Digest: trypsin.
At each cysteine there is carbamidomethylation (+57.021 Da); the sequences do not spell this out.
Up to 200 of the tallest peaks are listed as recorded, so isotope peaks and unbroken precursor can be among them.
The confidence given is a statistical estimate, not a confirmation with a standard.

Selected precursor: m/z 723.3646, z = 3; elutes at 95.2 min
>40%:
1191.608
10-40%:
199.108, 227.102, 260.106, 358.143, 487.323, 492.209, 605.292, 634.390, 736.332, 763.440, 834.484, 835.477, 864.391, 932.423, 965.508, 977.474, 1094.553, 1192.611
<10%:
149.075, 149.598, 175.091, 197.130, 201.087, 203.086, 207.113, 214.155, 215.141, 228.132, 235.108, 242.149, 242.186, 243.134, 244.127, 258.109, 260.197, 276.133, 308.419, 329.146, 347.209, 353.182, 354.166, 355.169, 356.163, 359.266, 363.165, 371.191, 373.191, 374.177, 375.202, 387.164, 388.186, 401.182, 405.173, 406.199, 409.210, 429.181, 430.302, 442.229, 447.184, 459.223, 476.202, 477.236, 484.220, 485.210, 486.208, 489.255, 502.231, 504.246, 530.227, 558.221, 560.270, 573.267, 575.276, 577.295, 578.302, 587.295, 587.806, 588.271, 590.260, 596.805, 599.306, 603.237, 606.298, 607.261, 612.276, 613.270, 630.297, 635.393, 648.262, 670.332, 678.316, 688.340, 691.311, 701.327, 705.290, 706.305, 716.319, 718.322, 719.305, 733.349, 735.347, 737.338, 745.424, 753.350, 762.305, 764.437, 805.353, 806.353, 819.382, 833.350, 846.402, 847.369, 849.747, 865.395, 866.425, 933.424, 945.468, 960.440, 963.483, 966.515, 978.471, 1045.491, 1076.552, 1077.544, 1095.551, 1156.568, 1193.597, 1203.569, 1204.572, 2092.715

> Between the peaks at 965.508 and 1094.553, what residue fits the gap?
The interval measures 129.045 and matches glutamate (E), residue mass 129.043.

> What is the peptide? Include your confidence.
YAQELMQIPEMAEFGAVLK 99%

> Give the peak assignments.
260.20: y2, 359.27: y3, 430.30: y4, 487.32: y5, 634.39: y6, 763.44: y7, 965.51: y9, 1094.55: y10, 1191.61: y11, 235.11: b2, 363.17: b3, 492.21: b4, 605.29: b5, 736.33: b6, 864.39: b7, 977.47: b8, 1203.57: b10, 242.19: y2-H2O, 745.42: y7-H2O, 1076.55: y10-H2O, 588.27: b5-NH3, 718.32: b6-H2O, 719.31: b6-NH3, 847.37: b7-NH3, 960.44: b8-NH3, 207.11: a2, 577.30: a5, 175.09: MA-CO internal, 199.11: PE-CO internal, 201.09: AE internal, 203.09: MA internal, 214.16: QI-CO internal, 215.14: EL-CO internal, 227.10: PE internal, 228.13: GAV internal, 242.15: QI internal, 243.13: EL internal, 258.11: QE internal, 260.11: MQ internal, 276.13: FGA internal, 329.15: AQE internal, 353.18: QEL-H2O internal, 356.16: ELM-H2O internal, 358.14: PEM internal, 371.19: QEL internal, 373.19: LMQ internal, 374.18: ELM internal, 375.20: FGAV internal, 429.18: PEMA internal, 442.23: AQEL internal, 502.23: QELM internal, 558.22: PEMAE internal, 705.29: PEMAEF internal, 578.30: a5 isotope, 606.30: b5 isotope, 635.39: y6 isotope, 737.34: b6 isotope, 764.44: y7 isotope, 865.40: b7 isotope, 966.52: y9 isotope, 978.47: b8 isotope, 1095.55: y10 isotope, 1192.61: y11 isotope, 1204.57: b10 isotope

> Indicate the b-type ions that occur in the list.
b2, b3, b4, b5, b6, b7, b8 and b10.

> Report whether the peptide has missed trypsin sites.
No.

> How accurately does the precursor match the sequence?
A theoretical m/z of 723.3637 puts the error at +1.2 ppm.